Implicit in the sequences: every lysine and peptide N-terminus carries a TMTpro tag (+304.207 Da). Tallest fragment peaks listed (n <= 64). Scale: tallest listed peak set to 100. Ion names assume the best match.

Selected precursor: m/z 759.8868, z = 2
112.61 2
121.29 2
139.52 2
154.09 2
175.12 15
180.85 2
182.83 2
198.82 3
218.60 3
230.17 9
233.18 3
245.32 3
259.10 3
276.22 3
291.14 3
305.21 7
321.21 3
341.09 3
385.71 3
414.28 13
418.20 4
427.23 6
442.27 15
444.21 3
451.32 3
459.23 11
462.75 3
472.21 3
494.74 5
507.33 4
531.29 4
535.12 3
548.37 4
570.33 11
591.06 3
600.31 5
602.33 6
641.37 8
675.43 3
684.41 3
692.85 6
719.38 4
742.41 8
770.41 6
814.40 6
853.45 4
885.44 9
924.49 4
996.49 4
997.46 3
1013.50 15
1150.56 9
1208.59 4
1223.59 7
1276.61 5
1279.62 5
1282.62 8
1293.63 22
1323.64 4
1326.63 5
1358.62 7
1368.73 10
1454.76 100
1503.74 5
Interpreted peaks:
175.12 → y1
418.20 → y3
531.29 → y4
602.33 → y5
442.27 → b1
570.33 → b2
641.37 → b3
770.41 → b4
459.23 → b5 2+
494.74 → b6 2+
814.40 → y7-CH4SO
885.44 → y8-CH4SO
1013.50 → y9-CH4SO
924.49 → b6-CH4SO
1326.63 → b9-H2O
414.28 → a1
742.41 → a4
305.21 → cleaved tag
Best candidate: HQAEM(+15.99)ALNER
Reliability: confident, 99%
Mods: oxidation on M5
Elemental formula: C56[13C]7H104N18[15N]2O21S
Bond coverage: 8 of 9
Neutral mass: 1517.759 Da

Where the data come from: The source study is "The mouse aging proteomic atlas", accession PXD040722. This one is from Mus musculus. Sample conditions: strain: C57BL/6J; genotype: wild type; mixed in run: ages 6, 15, 24 and 30 months. The peptides come from proteins digested with trypsin. What were the spectra measured on? Orbitrap Fusion Lumos.